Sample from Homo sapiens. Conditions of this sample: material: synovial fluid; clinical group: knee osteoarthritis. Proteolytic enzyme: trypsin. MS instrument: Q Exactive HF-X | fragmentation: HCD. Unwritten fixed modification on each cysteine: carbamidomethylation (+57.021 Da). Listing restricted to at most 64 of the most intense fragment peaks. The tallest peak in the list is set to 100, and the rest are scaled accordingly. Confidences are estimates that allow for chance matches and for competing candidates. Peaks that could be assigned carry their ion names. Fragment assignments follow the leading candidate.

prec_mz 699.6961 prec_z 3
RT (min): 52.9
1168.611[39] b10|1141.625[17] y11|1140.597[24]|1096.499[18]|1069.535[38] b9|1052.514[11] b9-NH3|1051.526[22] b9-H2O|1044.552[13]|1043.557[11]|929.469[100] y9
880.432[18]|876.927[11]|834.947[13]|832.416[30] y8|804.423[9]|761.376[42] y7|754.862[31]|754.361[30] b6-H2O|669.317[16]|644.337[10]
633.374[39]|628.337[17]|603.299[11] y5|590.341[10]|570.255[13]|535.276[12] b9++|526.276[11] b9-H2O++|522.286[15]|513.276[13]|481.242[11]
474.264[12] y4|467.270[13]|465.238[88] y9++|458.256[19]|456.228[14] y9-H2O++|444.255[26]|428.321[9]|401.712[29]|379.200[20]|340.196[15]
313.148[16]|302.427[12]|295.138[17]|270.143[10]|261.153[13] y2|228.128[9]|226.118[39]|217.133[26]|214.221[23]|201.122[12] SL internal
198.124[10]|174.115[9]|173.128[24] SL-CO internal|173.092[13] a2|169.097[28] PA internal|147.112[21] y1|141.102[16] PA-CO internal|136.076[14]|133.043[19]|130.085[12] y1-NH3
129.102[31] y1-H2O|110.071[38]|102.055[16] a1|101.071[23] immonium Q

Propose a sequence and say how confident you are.
1) EATQWRPSLVPASAENVNK (almost certain, 99%)

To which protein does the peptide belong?
Inter-alpha-trypsin inhibitor heavy chain H4 (ITIH4, Q14624), residues 318 to 336.

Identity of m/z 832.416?
m/z 832.416 is due to y8, that is, the last 8 residues (ASAENVNK), charge 1+.

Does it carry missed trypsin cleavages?
None.

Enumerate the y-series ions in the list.
y1, y2, y4, y5, y7, y8, y9 and y11.